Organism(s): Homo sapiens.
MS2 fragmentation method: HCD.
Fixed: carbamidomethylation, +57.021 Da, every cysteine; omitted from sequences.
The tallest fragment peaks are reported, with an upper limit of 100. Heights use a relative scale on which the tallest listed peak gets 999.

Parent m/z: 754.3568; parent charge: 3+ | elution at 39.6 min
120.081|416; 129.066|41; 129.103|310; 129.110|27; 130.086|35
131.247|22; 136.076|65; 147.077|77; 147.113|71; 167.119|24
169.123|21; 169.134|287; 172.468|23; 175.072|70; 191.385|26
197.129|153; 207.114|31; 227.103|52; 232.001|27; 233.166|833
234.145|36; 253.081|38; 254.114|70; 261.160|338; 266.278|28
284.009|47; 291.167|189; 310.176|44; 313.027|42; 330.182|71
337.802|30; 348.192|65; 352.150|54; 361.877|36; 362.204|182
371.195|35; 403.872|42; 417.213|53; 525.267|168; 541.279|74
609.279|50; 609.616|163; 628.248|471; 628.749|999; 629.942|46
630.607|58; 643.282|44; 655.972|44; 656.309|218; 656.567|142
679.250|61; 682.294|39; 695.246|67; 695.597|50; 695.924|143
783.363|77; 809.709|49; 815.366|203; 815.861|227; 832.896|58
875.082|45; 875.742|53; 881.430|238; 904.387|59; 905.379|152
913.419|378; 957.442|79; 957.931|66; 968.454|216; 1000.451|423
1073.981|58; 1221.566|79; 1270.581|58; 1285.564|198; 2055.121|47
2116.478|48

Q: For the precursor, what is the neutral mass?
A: The m/z less the proton mass (1.00728), all multiplied by 3, is 2260.049 Da.

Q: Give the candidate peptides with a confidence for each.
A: IFSSPVGCKPEQQM(+15.99)MYAGSK (almost certain, 98%)

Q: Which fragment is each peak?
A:
120.081 → imm. F
129.103 → y1-H2O
130.086 → y1-NH3
136.076 → imm. Y
147.113 → y1
233.166 → a2
234.145 → y2
261.160 → b2
291.167 → y3
330.182 → b3-H2O
348.192 → b3
362.204 → y4
371.195 → internal SSPV
417.213 → b4-H2O
525.267 → y5
643.282 → y11^2
656.309 → y6
815.861 → y14^2
957.442 → y17^2
1221.566 → y11-CH4SO
1285.564 → y11

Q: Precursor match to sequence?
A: The calculated m/z equals 754.3515; accordingly, the error equals +7.0 ppm.